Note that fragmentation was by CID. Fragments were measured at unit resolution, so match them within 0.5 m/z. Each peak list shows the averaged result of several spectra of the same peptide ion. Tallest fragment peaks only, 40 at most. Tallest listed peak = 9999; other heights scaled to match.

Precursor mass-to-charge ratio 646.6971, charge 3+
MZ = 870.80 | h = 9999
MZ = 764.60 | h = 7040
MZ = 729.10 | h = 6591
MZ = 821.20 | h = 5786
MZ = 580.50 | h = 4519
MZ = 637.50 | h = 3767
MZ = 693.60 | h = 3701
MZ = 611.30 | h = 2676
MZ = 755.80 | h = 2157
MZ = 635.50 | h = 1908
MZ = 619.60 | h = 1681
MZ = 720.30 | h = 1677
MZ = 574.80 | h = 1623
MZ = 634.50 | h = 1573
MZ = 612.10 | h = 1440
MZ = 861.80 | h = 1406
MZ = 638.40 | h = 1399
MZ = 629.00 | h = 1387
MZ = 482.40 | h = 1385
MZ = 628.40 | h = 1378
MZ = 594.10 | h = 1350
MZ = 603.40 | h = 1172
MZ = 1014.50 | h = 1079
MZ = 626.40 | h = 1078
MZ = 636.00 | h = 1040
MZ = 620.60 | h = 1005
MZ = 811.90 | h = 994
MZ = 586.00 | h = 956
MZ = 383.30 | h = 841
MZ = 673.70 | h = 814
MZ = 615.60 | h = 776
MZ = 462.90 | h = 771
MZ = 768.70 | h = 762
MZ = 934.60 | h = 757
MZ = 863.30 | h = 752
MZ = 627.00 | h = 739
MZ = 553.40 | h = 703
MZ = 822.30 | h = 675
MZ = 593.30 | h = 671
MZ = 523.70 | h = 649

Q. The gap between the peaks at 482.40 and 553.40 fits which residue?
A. The match is alanine (A): gap 71.00, residue mass 71.04.

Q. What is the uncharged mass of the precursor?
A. In daltons, 1937.069, from (m/z − 1.00728) × 3.

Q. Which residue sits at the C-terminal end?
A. Arginine [R].

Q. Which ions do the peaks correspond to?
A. y5 at 603.40; y9 at 1014.50; y10^2 at 586.00; y12^2 at 693.60; y13^2 at 729.10; y14^2 at 764.60; y15^2 at 821.20; y16^2 at 870.80; b5 at 482.40; b6 at 553.40; b8 at 768.70

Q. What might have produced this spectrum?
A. VVVIAATNRPNSIDEALR - confident, 99%